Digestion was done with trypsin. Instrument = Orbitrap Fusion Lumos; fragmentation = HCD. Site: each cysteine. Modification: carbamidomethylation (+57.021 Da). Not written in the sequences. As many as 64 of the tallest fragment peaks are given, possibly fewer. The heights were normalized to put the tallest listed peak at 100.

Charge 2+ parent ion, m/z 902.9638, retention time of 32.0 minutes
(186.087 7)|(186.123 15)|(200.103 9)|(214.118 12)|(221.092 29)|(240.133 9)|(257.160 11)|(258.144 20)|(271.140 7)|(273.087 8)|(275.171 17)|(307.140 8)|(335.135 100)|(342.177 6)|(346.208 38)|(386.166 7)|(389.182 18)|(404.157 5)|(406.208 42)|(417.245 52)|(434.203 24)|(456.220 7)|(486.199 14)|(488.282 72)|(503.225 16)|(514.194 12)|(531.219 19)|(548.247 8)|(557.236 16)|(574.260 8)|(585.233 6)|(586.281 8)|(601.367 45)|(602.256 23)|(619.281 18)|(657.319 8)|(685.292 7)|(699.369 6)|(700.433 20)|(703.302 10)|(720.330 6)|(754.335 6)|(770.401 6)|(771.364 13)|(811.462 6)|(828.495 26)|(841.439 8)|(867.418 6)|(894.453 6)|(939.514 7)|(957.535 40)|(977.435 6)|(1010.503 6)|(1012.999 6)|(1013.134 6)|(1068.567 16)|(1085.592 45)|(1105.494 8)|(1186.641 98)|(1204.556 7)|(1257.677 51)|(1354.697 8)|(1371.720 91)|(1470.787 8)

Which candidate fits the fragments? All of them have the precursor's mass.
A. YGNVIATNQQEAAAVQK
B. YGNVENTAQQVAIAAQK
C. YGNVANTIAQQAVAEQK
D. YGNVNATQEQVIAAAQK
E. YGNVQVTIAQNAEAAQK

D; YGNVNATQEQVIAAAQK. Matched b and y fragment ions: 6 for A, 14 for B, 10 for C, 22 for D and 8 for E.

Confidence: almost certain
Peaks accounted for: 186.087 (int(NA)), 186.123 (int(NV-CO)), 200.103 (int(AQ)), 214.118 (int(NV)), 221.092 (b2), 257.160 (y2-H2O), 258.144 (y2-NH3), 271.140 (int(GNV)), 275.171 (y2), 307.140 (a3), 335.135 (b3), 342.177 (int(AAAQ)), 346.208 (y3), 386.166 (int(QEQ)), 406.208 (a4), 417.245 (y4), 434.203 (b4), 488.282 (y5), 531.219 (b5-NH3), 548.247 (b5), 601.367 (y6), 602.256 (b6-NH3), 619.281 (b6), 700.433 (y7), 703.302 (b7-NH3), 720.330 (b7), 811.462 (y8-NH3), 828.495 (y8), 894.453 (parent-NH3^2), 957.535 (y9), 977.435 (b9), 1068.567 (y10-NH3), 1085.592 (y10), 1105.494 (b10), 1186.641 (y11), 1204.556 (b11), 1257.677 (y12), 1354.697 (y13-NH3), 1371.720 (y13), 1470.787 (y14)